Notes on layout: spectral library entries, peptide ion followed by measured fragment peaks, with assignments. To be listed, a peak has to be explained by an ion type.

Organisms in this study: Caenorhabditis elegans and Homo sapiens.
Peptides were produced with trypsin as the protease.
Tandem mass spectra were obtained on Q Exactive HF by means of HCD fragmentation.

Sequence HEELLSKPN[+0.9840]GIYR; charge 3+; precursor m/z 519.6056
• 110.07, 1.00 = H immonium
• 136.08, 0.47 = Y immonium
• 175.12, 0.35 = y1
• 249.10, 0.13 = b2-H2O
• 267.11, 0.38 = b2
• 303.65, 0.24 = y5-NH3^2
• 321.15, 0.11 = y2-NH3
• 372.17, 0.08 = int EEL
• 378.14, 0.18 = b3-H2O
• 396.15, 0.22 = b3
• 508.29, 0.70 = y4
• 622.32, 0.14 = b5
• 623.31, 0.61 = y5
• 691.34, 0.08 = b6-H2O
• 720.37, 0.63 = y6
How sure: 0.99

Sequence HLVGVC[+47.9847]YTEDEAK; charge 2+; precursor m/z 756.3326
• 110.07, 0.60 = H immonium
• 129.10, 0.36 = y1-H2O
• 130.09, 0.23 = y1-NH3
• 136.08, 0.82 = Y immonium
• 147.11, 0.43 = y1
• 200.14, 0.08 = y2-H2O
• 218.15, 0.44 = y2
• 223.15, 0.59 = a2
• 245.08, 0.07 = int ED
• 251.15, 1.00 = b2
• 316.11, 0.07 = int DEA
• 329.18, 0.20 = y3-H2O
• 332.21, 0.63 = b3-H2O
• 347.19, 0.16 = y3
• 350.22, 0.36 = b3
• 407.24, 0.19 = b4
• 462.22, 0.64 = y4
• 478.31, 0.17 = a5
• 506.31, 0.58 = b5
• 573.25, 0.08 = y5-H2O
• 591.26, 0.29 = y5
• 692.31, 0.87 = y6
• 837.37, 0.08 = y7-H2O
• 855.37, 0.36 = y7
• 1006.37, 0.05 = y8
How sure: 0.90